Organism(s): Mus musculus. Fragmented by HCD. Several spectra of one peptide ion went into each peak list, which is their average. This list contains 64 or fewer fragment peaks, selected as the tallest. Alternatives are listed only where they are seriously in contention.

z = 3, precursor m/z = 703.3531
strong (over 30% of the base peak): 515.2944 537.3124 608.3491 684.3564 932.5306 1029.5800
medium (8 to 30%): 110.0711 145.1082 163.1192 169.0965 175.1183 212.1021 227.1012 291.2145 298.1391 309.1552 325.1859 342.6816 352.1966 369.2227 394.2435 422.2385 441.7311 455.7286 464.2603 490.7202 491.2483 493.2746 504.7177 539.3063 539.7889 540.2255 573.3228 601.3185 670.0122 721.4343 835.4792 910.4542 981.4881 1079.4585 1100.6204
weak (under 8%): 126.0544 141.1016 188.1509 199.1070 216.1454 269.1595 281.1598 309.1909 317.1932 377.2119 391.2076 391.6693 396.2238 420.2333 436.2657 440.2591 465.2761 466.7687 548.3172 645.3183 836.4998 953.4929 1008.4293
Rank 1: (+144.10)-ATFHT(+79.97)PEAPPNLAPAPPR (99%)
Formula: C90[13C]3H143N25[15N]O28P; Monoisotopic mass: 2107.0374 Da; Intensity explained: 82%; Backbone bonds with an ion: 15 of 17; From protein: G-protein-signaling modulator 3 (Gpsm3, Q3U1Z5)
Peak identities: 175.1183: y1; 369.2227: y3; 440.2591: y4; 537.3124: y5; 269.1595: y5++; 608.3491: y6; 721.4343: y7; 835.4792: y8; 932.5306: y9; 466.7687: y9++; 1029.5800: y10; 515.2944: y10++; 1100.6204: y11; 216.1454: b1; 317.1932: b2; 464.2603: b3; 601.3185: b4; 391.6693: b5++; 1008.4293: b7; 504.7177: b7++; 1079.4585: b8; 352.1966: y3-NH3; 684.3564: b5-H3PO4; 342.6816: b5-H3PO4++; 391.2076: b6-H3PO4++; 910.4542: b7-H3PO4; 455.7286: b7-H3PO4++; 981.4881: b8-H3PO4; 491.2483: b8-H3PO4++; 645.3183: b11-H3PO4++; 188.1509: a1; 436.2657: a3; 573.3228: a4; 141.1016: int. AP-CO; 169.0965: int. AP; 199.1070: int. PE-CO; 212.1021: int. PN; 227.1012: int. PE; 298.1391: int. PEA; 309.1552: int. PPN; 325.1859: int. PNL; 396.2238: int. PNLA; 422.2385: int. PPNL; 493.2746: int. PPNLA; 110.0711: imm(H); 145.1082: intact tag